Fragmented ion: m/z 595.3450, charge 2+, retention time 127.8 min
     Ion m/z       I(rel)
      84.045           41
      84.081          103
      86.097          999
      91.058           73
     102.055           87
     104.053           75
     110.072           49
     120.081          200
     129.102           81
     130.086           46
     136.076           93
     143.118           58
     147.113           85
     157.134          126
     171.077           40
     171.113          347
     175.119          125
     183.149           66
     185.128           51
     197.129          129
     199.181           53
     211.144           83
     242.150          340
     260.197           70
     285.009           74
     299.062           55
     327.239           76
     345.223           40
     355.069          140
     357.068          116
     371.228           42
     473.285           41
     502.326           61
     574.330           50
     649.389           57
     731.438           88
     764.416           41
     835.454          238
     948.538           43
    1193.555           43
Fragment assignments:
147.113  y1
260.197  y2
502.326  y4
649.389  y5
764.416  y6
835.454  y7
948.538  y8
171.113  b2
242.150  b3
129.102  y1-H2O
130.086  y1-NH3
371.228  y3-H2O
143.118  a2
157.134  int. AI-CO
185.128  int. AI
84.045  imm E-H2O
84.081  imm K-NH3
86.097  imm L/I
102.055  imm E
120.081  imm F
Likeliest peptide: LGAIADFLEIK, 99%
PTMs: none
Calculated mass: 1188.6754 Da
Share of listed intensity explained: 67%
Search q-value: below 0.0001
Neutral mass: 1188.675 Da
Order taken from the database: L1-G2, L8-E9

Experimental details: This sample is of Dicentrarchus labrax origin. Experimental condition: material: liver; time: 85 days of feeding. Enzyme: trypsin. Acquired on Q Exactive.